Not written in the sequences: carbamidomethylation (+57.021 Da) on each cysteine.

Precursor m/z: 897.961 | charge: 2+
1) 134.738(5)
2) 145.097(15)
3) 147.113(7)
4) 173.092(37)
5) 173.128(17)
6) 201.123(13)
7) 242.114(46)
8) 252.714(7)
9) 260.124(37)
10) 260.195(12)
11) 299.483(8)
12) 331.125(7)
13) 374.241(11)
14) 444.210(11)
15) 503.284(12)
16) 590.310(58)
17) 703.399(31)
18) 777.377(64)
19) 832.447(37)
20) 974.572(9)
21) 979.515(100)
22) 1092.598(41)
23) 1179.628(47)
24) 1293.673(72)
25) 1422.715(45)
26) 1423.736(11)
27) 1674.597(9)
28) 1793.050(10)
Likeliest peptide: TASLENSLFELSENLK (high)
Modified residues: none
Chemical formula: C78H127N19O29
Calculated monoisotopic mass: 1793.9047 Da
Explained intensity: 84%
Bond coverage: 14 of 15
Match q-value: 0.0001
Source protein: Protein lava lamp-like (LOC113508037, A0A7E5X0V2)
Observed mass: 1793.907 Da
Order not fixed by the main ion series: T1-A2
Ion assignments: 147.113 = y1, 260.195 = y2, 374.241 = y3, 503.284 = y4, 590.310 = y5, 703.399 = y6, 832.447 = y7, 979.515 = y8, 1092.598 = y9, 1179.628 = y10, 1293.673 = y11, 1422.715 = y12, 173.092 = b2, 260.124 = b3, 242.114 = b3-H2O, 145.097 = a2, 173.128 = int(SL-CO), 201.123 = int(SL), 331.125 = int(ENS), 444.210 = int(SLEN)

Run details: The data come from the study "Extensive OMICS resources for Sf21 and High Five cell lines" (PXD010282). The study covers Spodoptera frugiperda and Trichoplusia ni. Sample conditions: strain: High Five; material: cells; extract: tryptic peptides, high pH reversed-phase prefractionated; method: MaxQuant Andromeda peak list, HCD FTMS. Digestion of the proteins employed trypsin. Note that fragments of known charge are reported as if singly charged.